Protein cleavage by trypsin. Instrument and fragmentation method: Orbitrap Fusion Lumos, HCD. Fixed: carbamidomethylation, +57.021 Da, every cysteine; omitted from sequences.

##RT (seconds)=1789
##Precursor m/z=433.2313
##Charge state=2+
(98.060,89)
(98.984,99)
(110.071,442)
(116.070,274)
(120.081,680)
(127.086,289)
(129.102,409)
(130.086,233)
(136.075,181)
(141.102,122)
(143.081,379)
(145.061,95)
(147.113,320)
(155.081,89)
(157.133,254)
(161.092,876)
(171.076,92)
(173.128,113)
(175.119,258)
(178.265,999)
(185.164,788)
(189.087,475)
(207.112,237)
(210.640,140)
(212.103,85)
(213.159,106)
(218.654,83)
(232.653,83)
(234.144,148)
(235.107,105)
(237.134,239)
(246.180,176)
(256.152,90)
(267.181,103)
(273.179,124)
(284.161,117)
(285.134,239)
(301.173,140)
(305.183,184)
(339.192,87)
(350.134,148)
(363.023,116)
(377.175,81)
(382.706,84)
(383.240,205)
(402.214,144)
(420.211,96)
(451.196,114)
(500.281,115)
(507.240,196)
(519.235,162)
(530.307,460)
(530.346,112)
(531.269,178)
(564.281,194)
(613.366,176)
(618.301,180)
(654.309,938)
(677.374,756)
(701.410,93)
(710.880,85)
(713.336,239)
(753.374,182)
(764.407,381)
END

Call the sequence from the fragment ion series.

The precursor m/z of 433.2313 at charge 2+ translates to a neutral mass of 864.448 Da.

y ladder from the C-terminus, baseline water + proton = 19.018:
y1 147.113: +128.095 = K
y2 246.180: +99.067 = V
y3 383.240: +137.060 = H
y4 530.307: +147.067 = F
y5 677.374: +147.067 = F
y6 764.407: +87.033 = S
Going from the last y ion to the whole peptide (MH+): 101.05 = T

Matched to TSFFHVK, 864.449 Da calc.

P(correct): 99%
Fragment matches: 110.071 (Imm-H), 120.081 (Imm-F), 129.102 (y1-H2O), 130.086 (y1-NH3), 147.113 (y1), 161.092 (a2), 171.076 (b2-H2O), 189.087 (b2), 246.180 (y2), 339.192 (y5++), 382.706 (y6++), 383.240 (y3), 519.235 (internal SFFH), 530.307 (y4), 531.269 (internal FFHV), 677.374 (y5), 764.407 (y6)
Likely also present: IVFSDASK (2+, m/z 433.73): 213.159 (b2), 234.144 (y2), 305.183 (y3), 420.211 (y4), 507.240 (y5), 654.309 (y6), 753.374 (y7)